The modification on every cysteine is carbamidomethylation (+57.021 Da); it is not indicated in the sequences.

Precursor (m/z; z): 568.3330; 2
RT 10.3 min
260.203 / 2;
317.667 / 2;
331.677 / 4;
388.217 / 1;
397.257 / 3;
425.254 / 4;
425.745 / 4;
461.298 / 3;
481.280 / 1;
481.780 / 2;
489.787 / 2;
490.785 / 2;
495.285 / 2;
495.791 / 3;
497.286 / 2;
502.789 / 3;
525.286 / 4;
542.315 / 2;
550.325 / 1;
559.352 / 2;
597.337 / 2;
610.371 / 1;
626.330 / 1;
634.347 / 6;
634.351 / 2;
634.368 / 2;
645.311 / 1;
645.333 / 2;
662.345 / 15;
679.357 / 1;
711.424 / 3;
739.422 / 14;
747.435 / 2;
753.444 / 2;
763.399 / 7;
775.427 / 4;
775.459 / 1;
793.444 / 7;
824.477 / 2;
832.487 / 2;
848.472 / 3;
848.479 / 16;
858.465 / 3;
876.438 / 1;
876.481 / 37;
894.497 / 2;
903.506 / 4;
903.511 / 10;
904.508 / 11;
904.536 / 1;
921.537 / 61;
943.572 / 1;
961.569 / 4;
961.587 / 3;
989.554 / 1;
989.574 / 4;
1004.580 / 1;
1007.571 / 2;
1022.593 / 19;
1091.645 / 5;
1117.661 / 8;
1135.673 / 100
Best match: ITPARAEHIK (confidence 0.99)
Chemical formula: C50H86N16O14 | Precursor mass error: +0.4 ppm | Share of listed intensity explained: 74% | Bond coverage: 9 of 9 | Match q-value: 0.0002
Matched peaks: 260.203 y2; 397.257 y3; 597.337 y5; 753.444 y6; 824.477 y7; 921.537 y8; 1022.593 y9; 610.371 b6; 739.422 b7; 876.481 b8; 989.554 b9; 495.285 b9²⁺; 903.511 y8-H2O; 904.508 y8-NH3; 1004.580 y9-H2O; 502.789 y9-H2O²⁺; 858.465 b8-H2O; 711.424 a7; 848.479 a8; 961.569 a9; 1135.673 prec; 525.286 int. PARAE; 662.345 int. PARAEH

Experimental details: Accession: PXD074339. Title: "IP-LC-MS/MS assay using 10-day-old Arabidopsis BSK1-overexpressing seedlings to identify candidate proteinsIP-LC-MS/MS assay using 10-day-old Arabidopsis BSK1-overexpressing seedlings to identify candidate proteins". The sample under study is from Arabidopsis thaliana. Conditions of this sample: material: seedlings; time: 10 days; extract: anti-GFP immunoprecipitation. Digested with trypsin. Fragment spectra were generated by CID and measured on timsTOF Pro.